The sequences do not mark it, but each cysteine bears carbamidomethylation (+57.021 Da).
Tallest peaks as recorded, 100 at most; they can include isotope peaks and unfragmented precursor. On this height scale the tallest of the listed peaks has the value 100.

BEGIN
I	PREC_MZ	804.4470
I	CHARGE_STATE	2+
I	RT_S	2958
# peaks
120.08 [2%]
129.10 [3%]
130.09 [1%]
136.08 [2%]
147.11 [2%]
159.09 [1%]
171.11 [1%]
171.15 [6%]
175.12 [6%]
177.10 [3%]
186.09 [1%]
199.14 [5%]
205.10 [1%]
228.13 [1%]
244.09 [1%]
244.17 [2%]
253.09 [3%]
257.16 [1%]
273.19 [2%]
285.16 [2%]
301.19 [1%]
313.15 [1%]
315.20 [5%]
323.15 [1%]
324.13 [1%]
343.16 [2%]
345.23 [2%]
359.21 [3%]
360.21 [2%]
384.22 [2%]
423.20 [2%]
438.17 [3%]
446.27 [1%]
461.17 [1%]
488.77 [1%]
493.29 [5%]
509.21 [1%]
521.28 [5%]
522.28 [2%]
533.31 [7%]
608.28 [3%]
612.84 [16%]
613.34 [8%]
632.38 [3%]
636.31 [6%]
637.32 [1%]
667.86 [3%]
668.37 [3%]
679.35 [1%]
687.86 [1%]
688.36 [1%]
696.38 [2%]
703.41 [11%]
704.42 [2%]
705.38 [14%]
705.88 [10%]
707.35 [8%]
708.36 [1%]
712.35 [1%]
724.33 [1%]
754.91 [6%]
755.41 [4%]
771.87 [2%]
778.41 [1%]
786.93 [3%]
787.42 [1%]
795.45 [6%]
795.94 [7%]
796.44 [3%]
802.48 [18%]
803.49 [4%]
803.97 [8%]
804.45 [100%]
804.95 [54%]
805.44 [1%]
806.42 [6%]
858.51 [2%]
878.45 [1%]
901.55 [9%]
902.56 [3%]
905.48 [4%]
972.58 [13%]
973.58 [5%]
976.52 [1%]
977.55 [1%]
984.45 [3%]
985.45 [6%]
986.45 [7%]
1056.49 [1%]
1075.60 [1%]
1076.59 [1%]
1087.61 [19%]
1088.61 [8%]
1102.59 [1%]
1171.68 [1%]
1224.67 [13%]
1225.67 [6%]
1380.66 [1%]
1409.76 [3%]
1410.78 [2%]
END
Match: VVGQHDAVVAVSTAVR
Probability correct: 99%
Formula: C69H118N22O22; Mass error: +0.2 ppm; Backbone bonds with an ion: 14 of 15; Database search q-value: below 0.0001; From protein: Chaperone protein ClpB (clpB, A0ABX6ENM8); Residues: 569-584; Neutral mass: 1606.879 Da
Assigned peaks: y1 at 175.12; y3 at 345.23; y4 at 446.27; y5 at 533.31; y6 at 632.38; y7 at 703.41; y8 at 802.48; y9 at 901.55; y10 at 972.58; y11 at 1087.61; y12 at 1224.67; y12++ at 612.84; y14 at 1409.76; y14++ at 705.38; y15++ at 754.91; b2 at 199.14; b4 at 384.22; b5 at 521.28; b6 at 636.31; b7 at 707.35; b8 at 806.42; b9 at 905.48; b10 at 976.52; b10++ at 488.77; b11 at 1075.60; b14++ at 667.86; y2-NH3 at 257.16; a2 at 171.15; a5 at 493.29; precursor-H2O++ at 795.45; precursor-NH3++ at 795.94; precursor++ at 804.45; int. AV at 171.11; int. GQ at 186.09; int. HD at 253.09; int. VGQ at 285.16; int. GQH at 323.15; int. HDA at 324.13; int. HDAV at 423.20; int. GQHD at 438.17; y12++ iso1 at 613.34; b6 iso1 at 637.32; b14++ iso1 at 668.37; y7 iso1 at 704.42; y14++ iso1 at 705.88; b7 iso1 at 708.36; y15++ iso1 at 755.41; precursor-NH3++ iso1 at 796.44; y8 iso1 at 803.49; precursor++ iso1 at 804.95; y9 iso1 at 902.56; y10 iso1 at 973.58; b11 iso1 at 1076.59; y11 iso1 at 1088.61; y12 iso1 at 1225.67

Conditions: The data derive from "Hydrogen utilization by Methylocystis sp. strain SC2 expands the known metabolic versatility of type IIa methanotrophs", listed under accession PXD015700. Sample organism: Methylocystis hydrogenophila. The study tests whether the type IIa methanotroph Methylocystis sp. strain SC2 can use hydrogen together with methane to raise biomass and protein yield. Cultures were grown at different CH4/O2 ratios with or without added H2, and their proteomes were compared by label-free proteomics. Sample conditions: strain: SC2; material: cells. Cleaved with trypsin. The instrument was Q Exactive.